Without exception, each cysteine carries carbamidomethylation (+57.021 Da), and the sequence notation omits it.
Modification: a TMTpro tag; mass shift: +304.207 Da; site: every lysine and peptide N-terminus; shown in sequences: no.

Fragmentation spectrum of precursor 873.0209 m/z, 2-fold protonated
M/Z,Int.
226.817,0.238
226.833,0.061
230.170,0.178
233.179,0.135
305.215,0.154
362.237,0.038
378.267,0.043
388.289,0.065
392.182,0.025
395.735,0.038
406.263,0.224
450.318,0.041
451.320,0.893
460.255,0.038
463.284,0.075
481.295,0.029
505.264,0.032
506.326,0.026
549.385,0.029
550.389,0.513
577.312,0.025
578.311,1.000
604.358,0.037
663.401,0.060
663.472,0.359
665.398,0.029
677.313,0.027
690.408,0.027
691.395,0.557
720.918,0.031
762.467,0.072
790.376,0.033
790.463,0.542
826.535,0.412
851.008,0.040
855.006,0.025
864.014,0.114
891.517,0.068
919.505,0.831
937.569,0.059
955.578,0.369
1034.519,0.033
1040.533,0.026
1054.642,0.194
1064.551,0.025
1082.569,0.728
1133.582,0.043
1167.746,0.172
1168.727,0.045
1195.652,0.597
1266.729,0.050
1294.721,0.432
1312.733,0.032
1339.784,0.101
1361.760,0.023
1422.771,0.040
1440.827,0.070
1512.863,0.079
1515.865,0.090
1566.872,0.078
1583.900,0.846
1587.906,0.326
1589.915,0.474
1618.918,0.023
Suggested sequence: TGDIVEYLVK (99%)
Modifications: only the fixed ones
Chemical formula: C68[13C]14H135N13[15N]4O23
Mass error: +0.3 ppm
Intensity explained: 70%
Cleavages seen: 9 of 9
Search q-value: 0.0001
Observed mass: 1744.027 Da
Order not shown by the fragments: none
Peaks accounted for: {"305.215": "tag ion", "378.267": "a(1)", "392.182": "int(VEY)", "406.263": "b(1)", "451.320": "y(1)", "463.284": "b(2)", "505.264": "int(IVEY)", "550.389": "y(2)", "578.311": "b(3)", "663.401": "a(4)", "663.472": "y(3)", "691.395": "b(4)", "762.467": "a(5)", "790.463": "b(5)", "826.535": "y(4)", "864.014": "prec-H2O^2+", "891.517": "a(6)", "919.505": "b(6)", "937.569": "y(5)-H2O", "955.578": "y(5)", "1054.642": "y(6)", "1064.551": "b(7)-H2O", "1082.569": "b(7)", "1195.652": "b(8)", "1266.729": "a(9)", "1294.721": "b(9)", "1339.784": "y(9)"}

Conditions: The proteins had been digested by trypsin. For these measurements the instrument was Orbitrap Fusion Lumos.